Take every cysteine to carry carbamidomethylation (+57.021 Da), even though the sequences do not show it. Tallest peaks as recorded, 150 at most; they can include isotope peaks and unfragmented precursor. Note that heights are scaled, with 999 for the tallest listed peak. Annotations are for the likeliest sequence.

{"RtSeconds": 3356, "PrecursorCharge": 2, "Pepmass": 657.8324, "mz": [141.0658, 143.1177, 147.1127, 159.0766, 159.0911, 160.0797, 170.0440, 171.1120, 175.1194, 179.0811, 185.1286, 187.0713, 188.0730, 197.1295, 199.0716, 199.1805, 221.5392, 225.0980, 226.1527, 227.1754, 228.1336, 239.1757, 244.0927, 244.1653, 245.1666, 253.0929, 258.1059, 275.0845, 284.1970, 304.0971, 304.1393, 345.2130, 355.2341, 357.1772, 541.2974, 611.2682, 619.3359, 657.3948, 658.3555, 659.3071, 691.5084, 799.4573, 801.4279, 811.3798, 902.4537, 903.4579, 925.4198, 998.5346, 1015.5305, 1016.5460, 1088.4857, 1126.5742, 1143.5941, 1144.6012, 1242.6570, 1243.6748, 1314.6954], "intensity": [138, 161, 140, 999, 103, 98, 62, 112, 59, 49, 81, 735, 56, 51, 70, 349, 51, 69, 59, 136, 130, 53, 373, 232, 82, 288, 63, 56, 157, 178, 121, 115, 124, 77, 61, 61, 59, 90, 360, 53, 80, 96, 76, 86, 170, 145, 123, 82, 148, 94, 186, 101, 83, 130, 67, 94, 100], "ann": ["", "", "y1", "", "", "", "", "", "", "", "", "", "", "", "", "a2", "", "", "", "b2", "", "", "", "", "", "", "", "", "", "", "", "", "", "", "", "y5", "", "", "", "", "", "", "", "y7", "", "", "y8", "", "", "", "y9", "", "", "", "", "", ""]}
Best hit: ILYNSLDDSFK (prob. 99%)
Modifications: none; Elemental formula: C60H91N13O20; Monoisotopic mass: 1313.6503 Da; Precursor error: -0.1 ppm; Explained intensity: 13%; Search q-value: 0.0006; From protein: S1 RNA-binding domain-containing protein 1 (SRBD1, G3N3X2); Residues: 497-507; Species: Bos taurus; Measured neutral mass: 1313.650 Da

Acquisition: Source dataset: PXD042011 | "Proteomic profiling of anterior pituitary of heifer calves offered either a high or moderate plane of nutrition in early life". The sample analysed here came from Bos taurus. The sample: material: anterior pituitary; treatment: high plane of nutrition; time: 21 weeks of age. The protein sample was treated with trypsin for digestion. Instrument used: Q Exactive HF. Fragmentation used: HCD.